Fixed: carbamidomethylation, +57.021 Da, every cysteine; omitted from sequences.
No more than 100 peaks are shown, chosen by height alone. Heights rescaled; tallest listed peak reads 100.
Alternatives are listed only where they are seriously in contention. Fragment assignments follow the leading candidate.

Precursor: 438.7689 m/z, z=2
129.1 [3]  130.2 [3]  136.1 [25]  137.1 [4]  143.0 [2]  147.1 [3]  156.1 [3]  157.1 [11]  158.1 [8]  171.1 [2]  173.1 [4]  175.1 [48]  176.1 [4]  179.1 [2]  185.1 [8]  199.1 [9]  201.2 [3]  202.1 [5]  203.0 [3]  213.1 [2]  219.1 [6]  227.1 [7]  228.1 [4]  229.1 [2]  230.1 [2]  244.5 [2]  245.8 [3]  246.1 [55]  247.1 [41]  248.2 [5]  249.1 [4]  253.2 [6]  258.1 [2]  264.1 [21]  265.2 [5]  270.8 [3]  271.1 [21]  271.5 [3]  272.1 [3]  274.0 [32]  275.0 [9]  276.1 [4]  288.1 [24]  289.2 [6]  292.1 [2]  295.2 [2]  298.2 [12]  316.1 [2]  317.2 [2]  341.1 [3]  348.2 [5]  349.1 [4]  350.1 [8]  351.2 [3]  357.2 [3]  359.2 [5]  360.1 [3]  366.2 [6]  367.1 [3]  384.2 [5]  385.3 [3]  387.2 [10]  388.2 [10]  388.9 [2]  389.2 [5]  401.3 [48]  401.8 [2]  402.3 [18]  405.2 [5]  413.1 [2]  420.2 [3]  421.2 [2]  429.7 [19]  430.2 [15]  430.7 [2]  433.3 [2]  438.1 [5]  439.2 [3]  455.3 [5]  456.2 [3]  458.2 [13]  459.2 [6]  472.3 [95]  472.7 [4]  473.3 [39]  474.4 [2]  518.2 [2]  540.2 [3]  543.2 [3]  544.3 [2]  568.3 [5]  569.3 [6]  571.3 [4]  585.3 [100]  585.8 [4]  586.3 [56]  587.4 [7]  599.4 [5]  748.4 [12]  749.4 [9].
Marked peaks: 175.1 y1+ +R; 288.1 y2+ +L; 401.3 y3+ +L; 472.3 y4+ +A; 585.3 y5+ +L; 748.4 y6+ +Y; 292.1 b2+ +QY; 405.2 b3+ +L; 157.1 y1-H2O+; 271.1 y2-NH3+; 384.2 y3-NH3+; 455.3 y4-NH3+; 568.3 y5-NH3+; 274.0 b2-H2O+; 387.2 b3-H2O+; 458.2 b4-H2O+; 264.1 a2+; 429.7 precursor-H2O++; 136.1 Imm-Y
Top candidate: QYLALLR (confident)
Mods: none; Chemical formula: C41H69N11O10; Calculated monoisotopic mass: 875.5229 Da; Matched intensity: 49%; Protein: ATP synthase subunit delta (atpH, Q112Z5); Location: 98-104

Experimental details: This sample is of Trichodesmium erythraeum IMS101 origin. The sample: strain: IMS101. Digestion was done with trypsin. The experiment used Orbitrap Fusion as its mass spectrometer. Fragments were measured at unit resolution, so match them within 0.5 m/z.